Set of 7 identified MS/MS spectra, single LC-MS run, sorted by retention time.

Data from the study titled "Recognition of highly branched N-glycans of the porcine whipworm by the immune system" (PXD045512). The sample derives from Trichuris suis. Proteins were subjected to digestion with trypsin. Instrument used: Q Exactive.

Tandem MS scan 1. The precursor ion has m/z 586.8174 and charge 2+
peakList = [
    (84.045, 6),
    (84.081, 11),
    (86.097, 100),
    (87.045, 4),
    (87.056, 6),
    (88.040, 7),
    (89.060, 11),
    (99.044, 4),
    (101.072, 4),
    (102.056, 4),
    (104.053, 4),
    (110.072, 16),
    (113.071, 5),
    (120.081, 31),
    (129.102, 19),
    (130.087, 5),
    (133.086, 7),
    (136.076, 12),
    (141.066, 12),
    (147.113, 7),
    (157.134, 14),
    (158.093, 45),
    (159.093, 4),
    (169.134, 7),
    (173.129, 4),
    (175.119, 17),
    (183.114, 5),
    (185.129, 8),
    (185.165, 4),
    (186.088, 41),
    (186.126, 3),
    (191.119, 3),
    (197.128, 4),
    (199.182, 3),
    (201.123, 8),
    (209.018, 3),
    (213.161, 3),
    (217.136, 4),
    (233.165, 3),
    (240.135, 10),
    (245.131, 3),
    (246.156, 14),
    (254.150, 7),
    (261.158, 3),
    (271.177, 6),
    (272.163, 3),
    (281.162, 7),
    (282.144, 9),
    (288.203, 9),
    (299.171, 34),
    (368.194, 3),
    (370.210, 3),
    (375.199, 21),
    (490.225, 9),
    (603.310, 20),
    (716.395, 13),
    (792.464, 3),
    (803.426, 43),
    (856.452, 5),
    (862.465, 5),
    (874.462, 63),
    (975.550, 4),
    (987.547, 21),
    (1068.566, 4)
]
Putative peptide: NALASLLDEAR
Conf.: 99%
Other candidates: none close
What each peak is: 84.05 = Imm-E-H2O | 86.10 = Imm-L/I | 87.06 = a1 | 88.04 = Imm-D | 102.06 = Imm-E | 157.13 = int. AL-CO | 158.09 = a2 | 173.13 = int. SL-CO | 175.12 = y1 | 183.11 = int. SL-H2O | 185.13 = int. AL | 186.09 = b2 | 201.12 = int. SL | 246.16 = y2 | 254.15 = int. LAS-H2O | 271.18 = a3 | 272.16 = int. LAS | 281.16 = b3-H2O | 282.14 = b3-NH3 | 299.17 = b3 | 370.21 = b4 | 375.20 = y3 | 490.23 = y4 | 603.31 = y5 | 716.40 = y6 | 803.43 = y7 | 856.45 = y8-H2O | 874.46 = y8 | 987.55 = y9

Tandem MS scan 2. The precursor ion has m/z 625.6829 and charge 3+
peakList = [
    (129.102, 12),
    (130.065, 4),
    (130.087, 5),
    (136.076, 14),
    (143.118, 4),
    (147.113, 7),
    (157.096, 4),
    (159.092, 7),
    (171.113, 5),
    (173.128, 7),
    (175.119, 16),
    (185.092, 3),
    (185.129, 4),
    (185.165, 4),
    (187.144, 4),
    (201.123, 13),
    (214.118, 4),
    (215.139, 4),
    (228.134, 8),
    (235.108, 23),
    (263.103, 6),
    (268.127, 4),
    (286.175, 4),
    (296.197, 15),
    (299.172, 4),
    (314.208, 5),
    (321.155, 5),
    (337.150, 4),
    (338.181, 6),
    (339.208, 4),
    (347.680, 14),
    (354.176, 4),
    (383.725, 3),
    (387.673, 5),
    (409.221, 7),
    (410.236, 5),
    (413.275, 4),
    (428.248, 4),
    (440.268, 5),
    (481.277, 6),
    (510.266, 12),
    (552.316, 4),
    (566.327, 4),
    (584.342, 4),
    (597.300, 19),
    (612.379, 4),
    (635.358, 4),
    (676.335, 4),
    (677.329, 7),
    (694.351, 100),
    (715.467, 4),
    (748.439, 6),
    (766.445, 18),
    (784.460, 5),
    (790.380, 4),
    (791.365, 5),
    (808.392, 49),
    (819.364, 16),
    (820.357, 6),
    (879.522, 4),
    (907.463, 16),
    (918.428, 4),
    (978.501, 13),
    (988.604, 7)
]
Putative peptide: LSIVQAATLAVNPSTAYR
Conf.: 99%
Other candidates: none close
Organism: Trichuris suis
What each peak is: 136.08 = Imm-Y | 143.12 = int. AV-CO | 157.10 = int. PS-CO | 171.11 = int. AV | 173.13 = a2 | 175.12 = y1 | 185.09 = int. PS | 185.13 = int. LA | 187.14 = int. TL-CO | 201.12 = b2 | 214.12 = int. VN | 215.14 = int. TL | 228.13 = int. VQ | 235.11 = int. AY | 286.18 = int. ATL | 296.20 = b3-H2O | 299.17 = int. VQA | 314.21 = b3 | 321.16 = y2-NH3 | 338.18 = y2 | 347.68 = y6 2+ | 409.22 = y3 | 413.28 = b4 | 428.25 = int. SIVQ | 510.27 = y4 | 597.30 = y5 | 676.34 = y6-H2O | 677.33 = y6-NH3 | 694.35 = y6 | 766.45 = b8-H2O | 784.46 = b8 | 790.38 = y7-H2O | 791.37 = y7-NH3 | 808.39 = y7 | 879.52 = b9-H2O | 907.46 = y8 | 978.50 = y9

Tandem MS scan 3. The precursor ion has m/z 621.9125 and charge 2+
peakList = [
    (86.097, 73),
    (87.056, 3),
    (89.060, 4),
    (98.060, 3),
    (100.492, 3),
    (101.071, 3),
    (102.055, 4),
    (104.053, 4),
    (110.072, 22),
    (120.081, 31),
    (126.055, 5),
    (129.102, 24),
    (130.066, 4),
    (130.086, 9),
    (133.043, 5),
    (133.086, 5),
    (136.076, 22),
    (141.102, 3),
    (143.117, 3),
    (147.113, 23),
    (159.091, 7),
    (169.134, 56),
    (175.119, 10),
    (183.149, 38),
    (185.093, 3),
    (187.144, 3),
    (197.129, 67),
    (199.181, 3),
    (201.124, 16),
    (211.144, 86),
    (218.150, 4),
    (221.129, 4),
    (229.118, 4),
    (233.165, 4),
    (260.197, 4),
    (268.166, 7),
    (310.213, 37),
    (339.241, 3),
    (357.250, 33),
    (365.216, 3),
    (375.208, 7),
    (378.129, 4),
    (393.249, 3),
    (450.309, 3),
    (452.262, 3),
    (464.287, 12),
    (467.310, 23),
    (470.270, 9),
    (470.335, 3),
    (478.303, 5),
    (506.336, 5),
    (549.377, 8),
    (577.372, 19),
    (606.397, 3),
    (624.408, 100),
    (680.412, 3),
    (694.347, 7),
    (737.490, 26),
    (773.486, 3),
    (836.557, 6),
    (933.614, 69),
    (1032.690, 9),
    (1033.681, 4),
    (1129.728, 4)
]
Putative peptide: IPVPVIPGLPLK
Conf.: 99%
Other candidates: none close
What each peak is: 86.10 = Imm-L/I | 129.10 = y1-H2O | 130.09 = y1-NH3 | 147.11 = y1 | 169.13 = int. PV-CO | 183.15 = a2 | 197.13 = int. PV | 211.14 = b2 | 260.20 = y2 | 268.17 = int. IPG | 310.21 = b3 | 339.24 = y3-H2O | 357.25 = y3 | 365.22 = int. PGLP | 393.25 = int. PVPV | 464.29 = int. PVIPG | 467.31 = y9 2+ | 470.34 = y4 | 478.30 = int. PGLPL | 506.34 = b5 | 577.37 = int. PVIPGL | 624.41 = y6 | 737.49 = y7 | 773.49 = b8 | 836.56 = y8 | 933.61 = y9 | 1032.69 = y10 | 1129.73 = y11

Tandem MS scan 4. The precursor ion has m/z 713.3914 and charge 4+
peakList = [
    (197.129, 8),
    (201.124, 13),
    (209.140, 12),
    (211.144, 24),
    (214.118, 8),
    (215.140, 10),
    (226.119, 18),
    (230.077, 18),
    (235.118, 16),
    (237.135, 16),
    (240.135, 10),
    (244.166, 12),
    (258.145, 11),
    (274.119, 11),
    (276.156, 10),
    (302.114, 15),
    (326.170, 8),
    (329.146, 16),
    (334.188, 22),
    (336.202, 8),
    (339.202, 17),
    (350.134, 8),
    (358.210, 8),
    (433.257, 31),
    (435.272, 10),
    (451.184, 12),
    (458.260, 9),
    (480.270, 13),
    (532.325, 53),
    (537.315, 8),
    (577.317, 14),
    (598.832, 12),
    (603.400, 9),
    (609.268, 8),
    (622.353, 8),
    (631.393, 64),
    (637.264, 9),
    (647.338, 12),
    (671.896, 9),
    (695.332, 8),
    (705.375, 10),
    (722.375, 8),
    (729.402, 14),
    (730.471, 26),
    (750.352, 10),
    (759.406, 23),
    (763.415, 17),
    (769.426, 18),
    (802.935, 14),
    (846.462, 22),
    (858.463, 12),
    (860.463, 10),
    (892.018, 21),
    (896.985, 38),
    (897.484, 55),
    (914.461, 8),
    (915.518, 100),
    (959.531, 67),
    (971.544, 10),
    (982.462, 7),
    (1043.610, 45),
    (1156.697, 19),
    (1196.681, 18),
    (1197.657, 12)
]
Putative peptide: VPHVVVVNDVTSFDWLKPLQSTLEK
Conf.: 99%
Other candidates: none close
What each peak is: 197.13 = b2 | 201.12 = int. VT | 211.14 = int. PL | 214.12 = int. VN | 215.14 = int. TL | 230.08 = int. ND | 235.12 = int. PH | 237.14 = y4-NH3 2+ | 258.15 = y2-H2O | 274.12 = int. DW-CO | 276.16 = y2 | 302.11 = int. DW | 329.15 = int. VND | 334.19 = b3 | 336.20 = int. HVV | 339.20 = int. PLQ | 350.13 = int. SFD | 433.26 = b4 | 435.27 = int. HVVV | 451.18 = int. TSFD | 458.26 = y8 2+ | 480.27 = b9 2+ | 532.33 = b5 | 577.32 = y5 | 603.40 = a6 | 631.39 = b6 | 671.90 = y11 2+ | 705.38 = y6 | 729.40 = y12 2+ | 730.47 = b7 | 802.94 = y13 2+ | 846.46 = y14 2+ | 896.99 = y15 2+ | 897.48 = y15 2+ iso1 | 915.52 = y8 | 959.53 = b9 | 1043.61 = y9 | 1156.70 = y10

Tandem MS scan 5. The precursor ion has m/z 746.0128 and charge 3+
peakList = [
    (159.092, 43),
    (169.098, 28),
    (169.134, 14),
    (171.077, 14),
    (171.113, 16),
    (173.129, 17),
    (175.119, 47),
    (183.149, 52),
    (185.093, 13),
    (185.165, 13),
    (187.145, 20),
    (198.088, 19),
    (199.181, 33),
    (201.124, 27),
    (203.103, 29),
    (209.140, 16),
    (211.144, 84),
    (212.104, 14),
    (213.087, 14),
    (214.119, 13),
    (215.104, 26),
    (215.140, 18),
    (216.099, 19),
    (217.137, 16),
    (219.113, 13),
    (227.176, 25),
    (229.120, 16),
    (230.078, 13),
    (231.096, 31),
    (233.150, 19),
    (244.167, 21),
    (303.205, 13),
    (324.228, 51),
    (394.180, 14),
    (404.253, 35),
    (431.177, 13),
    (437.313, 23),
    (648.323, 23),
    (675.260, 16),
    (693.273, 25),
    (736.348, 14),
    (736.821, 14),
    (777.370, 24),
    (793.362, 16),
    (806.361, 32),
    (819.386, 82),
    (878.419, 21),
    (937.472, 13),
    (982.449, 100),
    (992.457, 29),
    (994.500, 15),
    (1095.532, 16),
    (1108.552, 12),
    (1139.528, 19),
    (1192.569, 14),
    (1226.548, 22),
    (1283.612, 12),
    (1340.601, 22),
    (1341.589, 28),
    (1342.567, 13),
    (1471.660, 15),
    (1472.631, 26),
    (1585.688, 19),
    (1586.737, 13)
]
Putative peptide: TEEAFDIFTSIYGNDETGVK
Conf.: 99%
Other candidates: none close
Organism: Trichuris suis
What each peak is: 203.10 = a2 | 213.09 = b2-H2O | 231.10 = b2 | 303.21 = y3 | 404.25 = y4 | 431.18 = b4 | 648.32 = y6 | 675.26 = b6-H2O | 693.27 = b6 | 806.36 = b7 | 819.39 = y8 | 982.45 = y9 | 1095.53 = y10 | 1283.61 = y12

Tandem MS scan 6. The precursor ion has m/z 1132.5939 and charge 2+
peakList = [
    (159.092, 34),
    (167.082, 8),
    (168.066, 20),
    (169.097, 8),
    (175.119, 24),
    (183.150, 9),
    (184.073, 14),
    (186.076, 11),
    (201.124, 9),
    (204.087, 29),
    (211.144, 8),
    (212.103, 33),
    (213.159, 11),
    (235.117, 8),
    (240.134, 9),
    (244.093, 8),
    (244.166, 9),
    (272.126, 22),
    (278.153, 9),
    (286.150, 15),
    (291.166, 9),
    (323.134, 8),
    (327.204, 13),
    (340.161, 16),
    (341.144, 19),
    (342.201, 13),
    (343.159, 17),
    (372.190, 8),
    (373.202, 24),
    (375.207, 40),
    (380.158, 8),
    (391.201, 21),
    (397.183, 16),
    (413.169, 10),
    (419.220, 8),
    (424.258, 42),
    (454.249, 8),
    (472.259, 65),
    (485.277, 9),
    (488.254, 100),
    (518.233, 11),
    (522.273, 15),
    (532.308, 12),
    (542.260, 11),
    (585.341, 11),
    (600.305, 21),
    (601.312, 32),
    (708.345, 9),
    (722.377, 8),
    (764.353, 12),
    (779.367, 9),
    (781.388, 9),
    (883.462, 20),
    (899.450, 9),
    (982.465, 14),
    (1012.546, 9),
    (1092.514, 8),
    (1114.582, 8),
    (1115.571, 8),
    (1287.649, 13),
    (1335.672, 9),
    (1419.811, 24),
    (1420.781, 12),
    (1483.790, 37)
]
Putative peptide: GDVLGPNQPVDM(ox)VLLDIPPMK
Conf.: 90%
Other candidates: none close
Organism: Trichuris suis
What each peak is: 272.13 = b3 | 278.15 = y2 | 340.16 = int. PNQ | 342.20 = int. LLD | 375.21 = y3 | 397.18 = int. GPNQ | 454.25 = y4-H2O | 472.26 = y4 | 585.34 = y5 | 764.35 = b8-NH3 | 781.39 = b8 | 1092.51 = b11 | 1287.65 = y11 | 1483.79 = y13

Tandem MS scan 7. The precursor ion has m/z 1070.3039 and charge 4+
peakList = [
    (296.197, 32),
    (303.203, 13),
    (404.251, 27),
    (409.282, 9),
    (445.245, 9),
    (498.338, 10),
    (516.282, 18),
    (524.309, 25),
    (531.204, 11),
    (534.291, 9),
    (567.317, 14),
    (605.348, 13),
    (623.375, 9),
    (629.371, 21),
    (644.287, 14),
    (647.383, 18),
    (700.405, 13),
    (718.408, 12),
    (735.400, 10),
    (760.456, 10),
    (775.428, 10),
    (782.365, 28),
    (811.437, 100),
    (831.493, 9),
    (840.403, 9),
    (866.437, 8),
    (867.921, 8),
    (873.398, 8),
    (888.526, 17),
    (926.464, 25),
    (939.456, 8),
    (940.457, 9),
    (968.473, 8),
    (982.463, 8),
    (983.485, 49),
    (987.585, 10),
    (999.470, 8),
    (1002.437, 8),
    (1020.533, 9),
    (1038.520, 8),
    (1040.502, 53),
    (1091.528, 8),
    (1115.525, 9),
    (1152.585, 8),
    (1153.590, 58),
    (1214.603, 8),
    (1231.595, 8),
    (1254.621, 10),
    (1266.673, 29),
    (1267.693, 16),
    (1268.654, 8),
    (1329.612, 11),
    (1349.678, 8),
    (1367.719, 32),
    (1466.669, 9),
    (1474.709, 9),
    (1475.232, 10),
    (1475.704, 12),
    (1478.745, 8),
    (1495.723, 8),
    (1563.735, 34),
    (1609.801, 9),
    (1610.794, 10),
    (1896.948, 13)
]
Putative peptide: LSLYVALAGVQPSWC(cam)LPVVLDVGTENETLLNDPFYTGVK
Conf.: 90%
Other candidates: none close
Organism: Trichuris suis
What each peak is: 296.20 = b3-H2O | 303.20 = y3 | 404.25 = y4 | 409.28 = int. LPVV | 524.31 = int. PVVLD | 531.20 = int. PSWC(cam) | 567.32 = y5 | 623.38 = int. PVVLDV | 629.37 = b6-H2O | 644.29 = int. PSWC(cam)L | 647.38 = b6 | 760.46 = b7 | 811.44 = y7 | 831.49 = b8 | 888.53 = b9 | 926.46 = y8 | 940.46 = y17-H2O 2+ | 987.59 = b10 | 1040.50 = y9 | 1153.59 = y10 | 1266.67 = y11 | 1367.72 = y12 | 1478.75 = y13-H2O | 1610.79 = y14